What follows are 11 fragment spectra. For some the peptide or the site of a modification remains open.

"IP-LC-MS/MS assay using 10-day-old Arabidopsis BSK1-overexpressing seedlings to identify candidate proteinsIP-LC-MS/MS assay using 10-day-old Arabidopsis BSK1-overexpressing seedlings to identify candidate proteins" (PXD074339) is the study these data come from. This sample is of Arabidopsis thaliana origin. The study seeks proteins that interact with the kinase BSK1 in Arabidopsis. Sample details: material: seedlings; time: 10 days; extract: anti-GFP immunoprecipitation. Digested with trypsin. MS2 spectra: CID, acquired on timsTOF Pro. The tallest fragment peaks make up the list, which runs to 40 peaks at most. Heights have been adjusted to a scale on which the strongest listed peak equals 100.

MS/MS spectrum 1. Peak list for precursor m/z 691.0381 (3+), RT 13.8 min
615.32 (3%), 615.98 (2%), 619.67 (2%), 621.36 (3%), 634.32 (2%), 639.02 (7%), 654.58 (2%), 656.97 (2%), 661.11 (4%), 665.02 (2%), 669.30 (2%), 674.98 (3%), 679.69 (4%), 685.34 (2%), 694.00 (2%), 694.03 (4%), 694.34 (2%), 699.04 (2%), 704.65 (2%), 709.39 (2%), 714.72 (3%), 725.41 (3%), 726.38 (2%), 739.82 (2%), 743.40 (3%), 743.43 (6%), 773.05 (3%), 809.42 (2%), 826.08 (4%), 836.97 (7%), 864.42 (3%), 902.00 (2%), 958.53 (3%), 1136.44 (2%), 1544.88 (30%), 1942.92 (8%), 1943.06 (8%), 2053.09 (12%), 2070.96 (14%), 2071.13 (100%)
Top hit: GVNQQPPRPKPEPVDREK (60%)
Marked peaks:
y(6)-NH3: 726.38
y(6): 743.40
y(14)++: 836.97
y(13): 1544.88

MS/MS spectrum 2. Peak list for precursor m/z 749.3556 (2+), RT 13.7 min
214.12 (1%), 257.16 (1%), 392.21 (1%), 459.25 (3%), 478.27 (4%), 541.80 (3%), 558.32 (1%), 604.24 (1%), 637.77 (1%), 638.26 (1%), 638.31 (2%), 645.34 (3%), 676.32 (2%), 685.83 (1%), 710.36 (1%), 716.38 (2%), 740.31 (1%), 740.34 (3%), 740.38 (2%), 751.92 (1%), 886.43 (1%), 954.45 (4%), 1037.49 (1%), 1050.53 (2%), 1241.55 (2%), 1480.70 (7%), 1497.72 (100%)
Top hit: KQGETTASGC(cam)PFSK (60%)
Marked peaks:
b(2): 257.16
y(4): 478.27
p-H2O++: 740.34
y(9): 954.45
y(10)-H2O: 1037.49
y(12): 1241.55

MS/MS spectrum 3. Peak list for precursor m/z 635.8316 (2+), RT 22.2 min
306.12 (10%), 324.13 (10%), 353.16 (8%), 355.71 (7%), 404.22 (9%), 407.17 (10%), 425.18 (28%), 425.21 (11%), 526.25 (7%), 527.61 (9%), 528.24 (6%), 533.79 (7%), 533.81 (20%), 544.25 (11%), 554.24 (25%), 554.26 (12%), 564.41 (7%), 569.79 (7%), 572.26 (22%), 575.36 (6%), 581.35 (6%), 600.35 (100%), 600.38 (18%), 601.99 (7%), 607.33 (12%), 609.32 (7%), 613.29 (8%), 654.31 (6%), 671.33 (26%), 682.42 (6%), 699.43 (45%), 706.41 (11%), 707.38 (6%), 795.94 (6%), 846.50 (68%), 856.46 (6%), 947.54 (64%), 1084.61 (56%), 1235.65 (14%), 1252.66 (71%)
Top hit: GEHTFVPVTQR (99%)
Modified residues: none; Theoretical neutral mass: 1269.6466 Da; Order not fixed by the main ion series: P7-V8, T9-R11
Marked peaks:
b(3)-H2O: 306.12
b(3): 324.13
y(3): 404.22
b(4)-H2O: 407.17
b(4): 425.18
y(9)-H2O++: 533.81
b(5)-H2O: 554.24
b(5): 572.26
y(5): 600.35
y(10)++: 607.33
b(6): 671.33
y(6): 699.43
y(7): 846.50
y(8): 947.54
y(9): 1084.61

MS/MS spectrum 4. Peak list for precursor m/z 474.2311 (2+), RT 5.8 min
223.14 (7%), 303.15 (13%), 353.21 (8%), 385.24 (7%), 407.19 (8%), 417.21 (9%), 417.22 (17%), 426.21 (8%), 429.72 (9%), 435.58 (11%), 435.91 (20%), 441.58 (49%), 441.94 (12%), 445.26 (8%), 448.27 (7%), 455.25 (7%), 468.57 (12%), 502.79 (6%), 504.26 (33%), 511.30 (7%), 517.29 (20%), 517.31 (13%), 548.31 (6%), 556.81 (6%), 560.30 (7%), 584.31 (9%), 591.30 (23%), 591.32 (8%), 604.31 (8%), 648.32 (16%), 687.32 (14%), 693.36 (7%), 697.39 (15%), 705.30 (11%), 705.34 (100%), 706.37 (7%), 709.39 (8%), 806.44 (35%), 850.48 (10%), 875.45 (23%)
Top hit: EIGGSSGGAGR (90%)
Modified residues: none; Theoretical neutral mass: 946.4468 Da; Order not fixed by the main ion series: E1-I2, G7-R11
Marked peaks:
y(5): 417.22
y(7): 591.30
y(8): 648.32
y(9)-H2O: 687.32
y(9): 705.34

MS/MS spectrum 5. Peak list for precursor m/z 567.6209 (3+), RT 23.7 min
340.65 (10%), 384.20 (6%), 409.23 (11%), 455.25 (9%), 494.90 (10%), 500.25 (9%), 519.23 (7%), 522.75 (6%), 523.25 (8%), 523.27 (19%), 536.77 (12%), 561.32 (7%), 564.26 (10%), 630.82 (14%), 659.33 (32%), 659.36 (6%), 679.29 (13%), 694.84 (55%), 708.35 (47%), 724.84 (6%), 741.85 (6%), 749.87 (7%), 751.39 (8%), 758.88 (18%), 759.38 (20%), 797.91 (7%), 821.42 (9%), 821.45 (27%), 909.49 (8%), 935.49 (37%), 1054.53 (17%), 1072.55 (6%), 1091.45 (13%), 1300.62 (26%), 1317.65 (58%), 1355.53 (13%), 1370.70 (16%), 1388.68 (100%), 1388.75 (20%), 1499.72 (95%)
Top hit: ALQAGTSHNLGQNFSR (90%)
Modified residues: none; Theoretical neutral mass: 1699.8390 Da; Order not fixed by the main ion series: A1-L2, T6-S7, G11-Q12, F14-R16
Marked peaks:
y(3): 409.23
y(4): 523.27
y(9)++: 536.77
y(11)++: 630.82
y(12)++: 659.33
y(13)++: 694.84
y(6): 708.35
y(14)-H2O++: 749.87
y(14)++: 758.88
y(14)++ 13C: 759.38
y(7): 821.45
y(8): 935.49
y(9)-H2O: 1054.53
y(9): 1072.55
y(12)-NH3: 1300.62
y(12): 1317.65
y(13)-H2O: 1370.70
y(13): 1388.68
y(14)-NH3: 1499.72

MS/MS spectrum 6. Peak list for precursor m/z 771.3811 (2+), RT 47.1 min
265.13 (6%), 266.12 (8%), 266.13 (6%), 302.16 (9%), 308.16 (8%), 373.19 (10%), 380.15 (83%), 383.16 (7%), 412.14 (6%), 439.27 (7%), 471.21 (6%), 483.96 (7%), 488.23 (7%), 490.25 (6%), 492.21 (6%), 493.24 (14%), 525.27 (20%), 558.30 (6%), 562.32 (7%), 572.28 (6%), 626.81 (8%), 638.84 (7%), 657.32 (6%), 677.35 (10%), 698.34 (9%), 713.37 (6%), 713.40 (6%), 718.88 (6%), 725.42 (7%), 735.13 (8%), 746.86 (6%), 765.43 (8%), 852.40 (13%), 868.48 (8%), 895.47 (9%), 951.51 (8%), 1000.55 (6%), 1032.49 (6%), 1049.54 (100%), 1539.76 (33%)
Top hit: TYDLPGFADINTSK (90%)
Modified residues: none; Theoretical neutral mass: 1540.7409 Da; Order not fixed by the main ion series: T1-D3, P5-G6, F7-A8, I10-K14
Marked peaks:
int(PGFA): 373.19
b(3): 380.15
b(4): 493.24
y(10)++: 525.27
y(5): 562.32
b(5)-H2O: 572.28
y(6): 677.35
y(8): 895.47
y(10)-NH3: 1032.49
y(10): 1049.54

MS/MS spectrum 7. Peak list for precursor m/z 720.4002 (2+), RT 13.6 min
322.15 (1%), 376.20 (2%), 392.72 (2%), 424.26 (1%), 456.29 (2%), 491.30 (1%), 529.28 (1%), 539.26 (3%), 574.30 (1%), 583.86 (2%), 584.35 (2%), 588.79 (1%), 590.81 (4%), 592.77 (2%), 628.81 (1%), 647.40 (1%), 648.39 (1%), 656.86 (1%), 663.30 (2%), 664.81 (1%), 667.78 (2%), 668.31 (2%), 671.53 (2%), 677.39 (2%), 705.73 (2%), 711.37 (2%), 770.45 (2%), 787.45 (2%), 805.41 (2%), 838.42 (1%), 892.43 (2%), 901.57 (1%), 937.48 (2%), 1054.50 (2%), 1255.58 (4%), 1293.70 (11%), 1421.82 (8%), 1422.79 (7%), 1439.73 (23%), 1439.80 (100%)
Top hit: SGEHKEGIVDKIK (90%)
Modified residues: none; Theoretical neutral mass: 1438.7780 Da; Order not fixed by the main ion series: S1-E3, H4-K5, G7-I8, D10-K11
Marked peaks:
b(5): 539.26
y(10)++: 583.86
b(11)++: 590.81
b(6): 668.31
b(8): 838.42
b(9): 937.48
b(12): 1293.70
p: 1439.80

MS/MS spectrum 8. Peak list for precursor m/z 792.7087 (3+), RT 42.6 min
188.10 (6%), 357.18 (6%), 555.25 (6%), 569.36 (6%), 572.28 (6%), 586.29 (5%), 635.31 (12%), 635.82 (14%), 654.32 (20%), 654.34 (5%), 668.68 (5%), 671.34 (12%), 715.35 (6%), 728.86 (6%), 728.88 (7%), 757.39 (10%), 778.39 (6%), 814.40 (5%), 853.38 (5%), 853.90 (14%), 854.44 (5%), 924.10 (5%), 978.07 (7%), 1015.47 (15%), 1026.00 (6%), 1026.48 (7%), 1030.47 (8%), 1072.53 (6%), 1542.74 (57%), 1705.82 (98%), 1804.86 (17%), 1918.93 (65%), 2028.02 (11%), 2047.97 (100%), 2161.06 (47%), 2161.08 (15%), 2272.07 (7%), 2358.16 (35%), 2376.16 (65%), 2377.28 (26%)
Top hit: NTLENVYSWAC(cam)GRPTSLHDR (90%)
Modified residues: carbamidomethylation on C11; Theoretical neutral mass: 2375.1077 Da; Order not fixed by the main ion series: N1-T2, S8-W9, A10-R20
Marked peaks:
a(2): 188.10
int(LEN): 357.18
b(5)-NH3: 555.25
b(5): 572.28
y(11)++: 635.31
y(11)++ 13C: 635.82
b(6)-NH3: 654.32
b(6): 671.34
y(17)-H2O++: 1015.47
y(18)-NH3++: 1072.53
y(13): 1542.74
y(14): 1705.82
y(15): 1804.86
y(16): 1918.93
y(17): 2047.97
y(18): 2161.06
p: 2376.16

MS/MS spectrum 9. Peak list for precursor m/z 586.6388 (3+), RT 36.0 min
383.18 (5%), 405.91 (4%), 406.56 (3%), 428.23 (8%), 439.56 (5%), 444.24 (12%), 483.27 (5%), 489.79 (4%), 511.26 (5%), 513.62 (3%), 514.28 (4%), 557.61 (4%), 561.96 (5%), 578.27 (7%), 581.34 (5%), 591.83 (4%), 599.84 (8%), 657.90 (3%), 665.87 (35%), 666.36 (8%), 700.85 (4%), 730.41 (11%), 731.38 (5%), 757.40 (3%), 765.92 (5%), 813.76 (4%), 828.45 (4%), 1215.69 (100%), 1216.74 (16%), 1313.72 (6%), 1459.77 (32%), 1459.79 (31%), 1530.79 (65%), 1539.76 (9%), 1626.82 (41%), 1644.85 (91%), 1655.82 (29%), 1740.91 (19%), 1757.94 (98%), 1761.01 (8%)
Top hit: INAEDPFKGFRPGPGR (90%)
Modified residues: none; Theoretical neutral mass: 1756.9009 Da; Order not fixed by the main ion series: P6-R11, P12-R16
Marked peaks:
y(5): 483.27
y(11)-NH3++: 599.84
y(12)++: 665.87
y(14)-NH3++: 757.40
y(11): 1215.69
y(13): 1459.77
y(14): 1530.79
y(15)-H2O: 1626.82
y(15): 1644.85
p: 1757.94

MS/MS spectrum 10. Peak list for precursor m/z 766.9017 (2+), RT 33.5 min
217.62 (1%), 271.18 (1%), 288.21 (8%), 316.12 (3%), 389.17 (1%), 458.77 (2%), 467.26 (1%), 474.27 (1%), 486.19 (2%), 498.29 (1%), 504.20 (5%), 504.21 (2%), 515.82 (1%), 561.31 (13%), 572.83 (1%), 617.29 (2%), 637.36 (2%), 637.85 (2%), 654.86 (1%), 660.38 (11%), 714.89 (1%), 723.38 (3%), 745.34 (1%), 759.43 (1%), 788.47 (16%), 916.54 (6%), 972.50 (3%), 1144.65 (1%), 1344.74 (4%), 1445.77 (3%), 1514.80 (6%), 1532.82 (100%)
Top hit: STAEDLQKVSADLR (99%)
Modified residues: none; Theoretical neutral mass: 1531.7842 Da; Order not fixed by the main ion series: A11-D12, L13-R14
Marked peaks:
y(2)-NH3: 271.18
y(2): 288.21
b(4): 389.17
y(8)++: 458.77
y(4): 474.27
b(5)-H2O: 486.19
b(5): 504.20
y(5): 561.31
y(10)++: 572.83
b(6): 617.29
y(11)++: 637.36
y(6): 660.38
y(13)-NH3++: 714.89
y(13)++: 723.38
b(7): 745.34
y(7): 788.47
y(8): 916.54
b(9): 972.50
y(10): 1144.65
y(12): 1344.74
y(13): 1445.77
p: 1532.82

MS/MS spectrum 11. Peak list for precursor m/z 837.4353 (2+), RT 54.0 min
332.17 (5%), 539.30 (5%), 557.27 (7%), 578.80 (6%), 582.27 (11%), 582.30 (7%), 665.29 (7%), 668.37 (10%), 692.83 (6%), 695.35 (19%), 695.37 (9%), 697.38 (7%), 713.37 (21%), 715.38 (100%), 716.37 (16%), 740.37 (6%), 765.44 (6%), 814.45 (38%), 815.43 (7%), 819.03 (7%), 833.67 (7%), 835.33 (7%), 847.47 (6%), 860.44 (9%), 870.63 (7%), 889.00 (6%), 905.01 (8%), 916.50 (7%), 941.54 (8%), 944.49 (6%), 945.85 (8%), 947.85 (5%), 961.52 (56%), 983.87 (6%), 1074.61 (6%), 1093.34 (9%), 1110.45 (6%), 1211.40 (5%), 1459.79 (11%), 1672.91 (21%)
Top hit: EGLWNLFVPVDSAAR (90%)
Modified residues: none; Theoretical neutral mass: 1672.8573 Da; Order not fixed by the main ion series: E1-N5, P9-R15
Marked peaks:
b(5)-H2O: 582.27
b(6)-H2O: 695.35
y(7)-H2O: 697.38
b(6): 713.37
y(7): 715.38
y(8): 814.45
b(7): 860.44
y(9)-NH3: 944.49
y(9): 961.52
y(10): 1074.61